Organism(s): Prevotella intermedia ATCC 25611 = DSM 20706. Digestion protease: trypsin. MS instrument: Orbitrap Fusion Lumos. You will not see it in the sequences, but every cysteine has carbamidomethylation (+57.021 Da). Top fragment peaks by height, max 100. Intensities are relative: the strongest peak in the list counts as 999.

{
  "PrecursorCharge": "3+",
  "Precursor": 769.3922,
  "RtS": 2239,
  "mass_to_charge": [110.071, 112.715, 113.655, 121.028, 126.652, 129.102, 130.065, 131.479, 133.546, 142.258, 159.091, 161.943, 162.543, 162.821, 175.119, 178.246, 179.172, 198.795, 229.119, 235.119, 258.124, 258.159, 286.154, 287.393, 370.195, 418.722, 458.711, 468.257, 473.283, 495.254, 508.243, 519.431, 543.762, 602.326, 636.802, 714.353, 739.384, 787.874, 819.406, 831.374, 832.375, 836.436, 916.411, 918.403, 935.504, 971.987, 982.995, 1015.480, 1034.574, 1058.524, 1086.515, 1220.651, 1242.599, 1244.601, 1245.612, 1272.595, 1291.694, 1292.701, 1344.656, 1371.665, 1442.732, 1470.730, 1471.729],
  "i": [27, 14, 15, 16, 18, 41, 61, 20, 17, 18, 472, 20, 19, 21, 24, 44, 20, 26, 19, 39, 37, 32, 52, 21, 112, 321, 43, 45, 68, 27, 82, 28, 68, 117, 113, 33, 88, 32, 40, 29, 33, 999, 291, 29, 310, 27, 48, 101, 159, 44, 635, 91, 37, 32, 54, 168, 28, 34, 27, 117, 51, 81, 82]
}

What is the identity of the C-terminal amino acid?
R = arginine.

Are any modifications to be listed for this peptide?
No modifications to list.

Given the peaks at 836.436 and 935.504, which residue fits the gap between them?
gap=99.068; residue=valine (V); residue mass=99.068

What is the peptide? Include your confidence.
RNNLSESDVAWVVPHEANLR (confidence 0.99)

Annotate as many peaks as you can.
immonium H	110.071
immonium W	159.091
y1	175.119
internal PH	235.119
internal AW	258.124
internal WV-CO	258.159
internal WV	286.154
y6++	370.195
y7++	418.722
b8++	458.711
y8++	468.257
y4	473.283
b9++	508.243
b10++	543.762
y5	602.326
b11++	636.802
b6	714.353
y6	739.384
y7-NH3	819.406
y7	836.436
b8	916.411
y8	935.504
b9	1015.480
y9	1034.574
a10	1058.524
b10	1086.515
y10	1220.651
a11	1244.601
b11	1272.595
y11	1291.694
y11 M+1	1292.701
b12	1371.665
a13	1442.732
b13	1470.730
b13 M+1	1471.729

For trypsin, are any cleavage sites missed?
missed=1; after R1.